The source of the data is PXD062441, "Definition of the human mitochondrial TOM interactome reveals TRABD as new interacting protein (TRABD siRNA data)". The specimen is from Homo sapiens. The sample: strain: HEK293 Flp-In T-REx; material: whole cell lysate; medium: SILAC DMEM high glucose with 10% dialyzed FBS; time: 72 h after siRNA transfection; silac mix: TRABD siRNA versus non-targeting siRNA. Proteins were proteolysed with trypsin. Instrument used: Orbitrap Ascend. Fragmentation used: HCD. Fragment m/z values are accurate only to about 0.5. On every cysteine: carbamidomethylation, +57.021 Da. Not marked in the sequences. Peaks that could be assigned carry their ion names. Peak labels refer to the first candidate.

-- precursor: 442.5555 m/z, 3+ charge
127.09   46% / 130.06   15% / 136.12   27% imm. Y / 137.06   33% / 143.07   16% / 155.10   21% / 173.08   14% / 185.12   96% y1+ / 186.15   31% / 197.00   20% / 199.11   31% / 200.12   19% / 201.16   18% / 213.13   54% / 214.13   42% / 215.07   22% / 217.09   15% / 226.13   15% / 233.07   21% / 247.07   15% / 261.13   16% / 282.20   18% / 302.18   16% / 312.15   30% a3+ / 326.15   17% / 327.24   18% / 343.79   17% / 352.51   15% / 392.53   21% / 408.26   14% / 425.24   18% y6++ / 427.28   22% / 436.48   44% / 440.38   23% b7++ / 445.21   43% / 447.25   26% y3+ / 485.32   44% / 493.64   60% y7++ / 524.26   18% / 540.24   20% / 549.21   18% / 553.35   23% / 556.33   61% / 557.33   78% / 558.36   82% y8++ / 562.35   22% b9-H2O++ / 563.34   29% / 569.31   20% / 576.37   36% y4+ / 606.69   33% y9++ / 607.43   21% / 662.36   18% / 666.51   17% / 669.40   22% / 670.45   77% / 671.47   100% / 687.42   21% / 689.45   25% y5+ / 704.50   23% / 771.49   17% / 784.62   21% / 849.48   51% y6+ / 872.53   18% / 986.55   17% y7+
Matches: {"LPEHCIEYVR[Label:13C(6)15N(4)]": "99%"}
Molecular formula: C52[13C]6H90N12[15N]4O17S
Error: -2.0 ppm
Cleavages seen: 8 of 9
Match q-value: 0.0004
From protein: NEDD8-activating enzyme E1 catalytic subunit (UBA3, Q8TBC4)
Protein positions: 245-254
Species: Homo sapiens
Observed mass: 1324.645 Da